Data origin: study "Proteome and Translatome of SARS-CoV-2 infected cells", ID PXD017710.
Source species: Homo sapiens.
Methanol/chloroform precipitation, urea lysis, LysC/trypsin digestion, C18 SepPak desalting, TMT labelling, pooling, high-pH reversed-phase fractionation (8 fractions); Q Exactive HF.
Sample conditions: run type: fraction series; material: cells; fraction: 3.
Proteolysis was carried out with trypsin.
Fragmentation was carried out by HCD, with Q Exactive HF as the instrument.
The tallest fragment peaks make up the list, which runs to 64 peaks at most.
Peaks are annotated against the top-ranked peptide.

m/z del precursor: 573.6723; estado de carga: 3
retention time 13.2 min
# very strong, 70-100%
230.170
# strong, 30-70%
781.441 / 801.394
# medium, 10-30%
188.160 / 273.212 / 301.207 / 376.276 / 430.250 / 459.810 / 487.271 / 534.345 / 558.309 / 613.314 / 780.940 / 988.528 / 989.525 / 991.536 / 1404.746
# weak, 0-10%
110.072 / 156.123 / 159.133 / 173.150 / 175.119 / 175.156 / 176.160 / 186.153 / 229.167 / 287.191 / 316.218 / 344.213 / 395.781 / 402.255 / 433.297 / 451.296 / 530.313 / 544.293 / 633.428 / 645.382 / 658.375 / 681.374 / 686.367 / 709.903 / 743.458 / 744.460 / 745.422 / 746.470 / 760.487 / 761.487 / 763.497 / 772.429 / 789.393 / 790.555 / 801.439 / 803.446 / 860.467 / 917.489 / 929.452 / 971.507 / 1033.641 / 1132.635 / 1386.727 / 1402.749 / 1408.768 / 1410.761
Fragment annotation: 376.276 [y1], 790.555 [y3], 395.781 [y3^2+], 459.810 [y4^2+], 1033.641 [y5], 645.382 [y8^2+], 709.903 [y9^2+], 301.207 [b1], 430.250 [b2], 487.271 [b3], 558.309 [b4], 686.367 [b5], 801.394 [b6], 929.452 [b7], 451.296 [y4-NH3^2+], 273.212 [a1], 402.255 [a2], 530.313 [a4], 658.375 [a5], 230.170 [intact tag]
Peptide call: (tmt)-AEGAQN(deam)QGK(tmt)K(tmt)
Match confidence: confident
Formula: C65[13C]12H130N17[15N]3O23
Theoretical neutral mass: 1717.9931 Da
Matched intensity: 43%
Backbone bonds with an ion: 8 of 9
Species: Homo sapiens
Precursor neutral mass: 1717.995 Da